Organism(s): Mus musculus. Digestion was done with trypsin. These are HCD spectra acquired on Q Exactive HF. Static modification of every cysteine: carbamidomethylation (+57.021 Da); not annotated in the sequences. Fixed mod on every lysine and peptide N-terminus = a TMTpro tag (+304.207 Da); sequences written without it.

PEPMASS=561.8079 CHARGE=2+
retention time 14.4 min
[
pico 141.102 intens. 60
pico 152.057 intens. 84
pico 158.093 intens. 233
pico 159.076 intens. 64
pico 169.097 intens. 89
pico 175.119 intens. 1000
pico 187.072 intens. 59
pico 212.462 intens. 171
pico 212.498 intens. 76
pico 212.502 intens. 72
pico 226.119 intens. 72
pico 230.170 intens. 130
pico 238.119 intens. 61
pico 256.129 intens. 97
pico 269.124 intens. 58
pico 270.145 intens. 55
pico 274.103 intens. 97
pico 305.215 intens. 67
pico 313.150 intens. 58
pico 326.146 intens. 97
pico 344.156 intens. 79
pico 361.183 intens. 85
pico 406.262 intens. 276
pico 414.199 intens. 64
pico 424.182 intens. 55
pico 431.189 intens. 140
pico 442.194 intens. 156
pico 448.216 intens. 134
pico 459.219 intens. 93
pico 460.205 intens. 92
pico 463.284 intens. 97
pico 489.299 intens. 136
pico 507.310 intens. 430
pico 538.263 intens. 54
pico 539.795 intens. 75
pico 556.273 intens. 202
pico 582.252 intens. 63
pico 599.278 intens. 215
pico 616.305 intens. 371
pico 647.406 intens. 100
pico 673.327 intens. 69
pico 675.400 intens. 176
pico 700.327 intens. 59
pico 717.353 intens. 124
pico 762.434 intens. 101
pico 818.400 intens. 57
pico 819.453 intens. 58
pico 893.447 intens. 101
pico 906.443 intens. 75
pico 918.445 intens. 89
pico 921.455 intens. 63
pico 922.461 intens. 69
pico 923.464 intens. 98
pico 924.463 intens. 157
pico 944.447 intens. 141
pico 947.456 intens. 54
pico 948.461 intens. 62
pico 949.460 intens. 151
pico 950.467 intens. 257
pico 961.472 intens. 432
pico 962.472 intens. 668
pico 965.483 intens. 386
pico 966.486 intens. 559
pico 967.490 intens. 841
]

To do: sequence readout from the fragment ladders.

The precursor at m/z 561.8079, charge 2+, has a neutral mass of 1121.601 Da.

y series read C-terminus first; origin at water plus a proton (19.018):
y1 175.119: +156.101 = R
y 361.183: +186.064 = a gap that fits W, or A + D, or E + G (order open)
y 448.216: +87.033 = S
y 616.305: +168.089 = a gap that fits A + P (order open)
y 717.353: +101.048 = T
The gap from the last y ion to the whole peptide (MH+) is 405.26, which corresponds to T with the terminal +304.21

b ladder (N-terminus first), start = proton (1.007):
b1 406.262: +405.255 = T with the terminal +304.21
b2 507.310: +101.048 = T
b4 675.400: +168.090 = a gap that fits A + P (order open)
b5 762.434: +87.034 = S
b6 819.453: +57.019 = G
How far from the last b ion to MH+ minus water? 285.14 = a gap that fits E + R, or V + W (order open)

Across the two ladders, b 819.453 to the complement of y 175.119: 129.04 = E

Reading, N- to C-terminus: TT<gap 168.090>SGER (unresolved stretches are given as masses).

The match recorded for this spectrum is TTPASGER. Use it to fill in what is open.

Gap 168.090 -> PA (168.090)
The peptide's calculated mass is 1121.600 Da.

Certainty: almost certain
Peak labels: 158.09 is y1-NH3 | 175.12 is y1 | 238.12 is int PAS-H2O | 256.13 is int PAS | 270.15 is int TPA | 274.10 is int SGE | 305.22 is whole tag | 313.15 is int PASG | 344.16 is y3-NH3 | 361.18 is y3 | 406.26 is b1 | 431.19 is y4-NH3 | 442.19 is int PASGE | 448.22 is y4 | 489.30 is b2-H2O | 507.31 is b2 | 599.28 is y6-NH3 | 616.31 is y6 | 647.41 is a4 | 675.40 is b4 | 700.33 is y7-NH3 | 717.35 is y7 | 762.43 is b5 | 819.45 is b6